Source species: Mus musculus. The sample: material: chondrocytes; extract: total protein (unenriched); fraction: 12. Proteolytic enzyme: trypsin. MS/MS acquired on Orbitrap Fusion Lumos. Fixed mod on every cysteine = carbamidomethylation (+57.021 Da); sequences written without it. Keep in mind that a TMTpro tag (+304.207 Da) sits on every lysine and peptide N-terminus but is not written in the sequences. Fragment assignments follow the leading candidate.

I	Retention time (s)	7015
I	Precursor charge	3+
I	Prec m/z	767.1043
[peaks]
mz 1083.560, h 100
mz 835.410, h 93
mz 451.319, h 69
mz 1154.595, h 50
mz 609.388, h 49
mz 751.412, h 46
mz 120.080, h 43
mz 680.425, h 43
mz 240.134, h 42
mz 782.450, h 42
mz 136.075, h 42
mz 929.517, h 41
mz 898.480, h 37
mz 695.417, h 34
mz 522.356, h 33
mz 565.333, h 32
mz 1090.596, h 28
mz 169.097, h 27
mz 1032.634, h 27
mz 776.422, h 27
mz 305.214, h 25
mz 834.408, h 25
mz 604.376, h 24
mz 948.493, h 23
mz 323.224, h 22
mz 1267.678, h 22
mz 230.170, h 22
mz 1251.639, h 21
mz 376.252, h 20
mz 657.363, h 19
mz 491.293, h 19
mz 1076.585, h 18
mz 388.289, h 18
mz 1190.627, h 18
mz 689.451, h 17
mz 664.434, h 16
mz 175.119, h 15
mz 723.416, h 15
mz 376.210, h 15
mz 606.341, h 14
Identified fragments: y1 (451.319), y2 (522.356), y3 (609.388), y4 (680.425), y8 (1032.634), b2 (565.333), b3 (751.412), b4 (898.480), b6 (1083.560), b7 (1154.595), b8 (1267.678), b7-CH4SO (1090.596), a3 (723.416), PA internal (169.097), PAA internal (240.134), F immonium (120.080), whole tag (305.214)
Sequences that fit:
1) M[+15.9949]LWFQGAIPAAIASAK | fairly confident, 90%
Elemental formula: C95[13C]14H173N21[15N]4O26S; Calculated mass: 2298.3055 Da; Error: -6.3 ppm; Intensity explained: 53%; Protein match: UBX domain-containing protein 4 (Ubxn4, Q8VCH8); Organism: Mus musculus; Neutral mass: 2298.291 Da; Order taken from the database: M1-L2, Q5-G6, P9-I12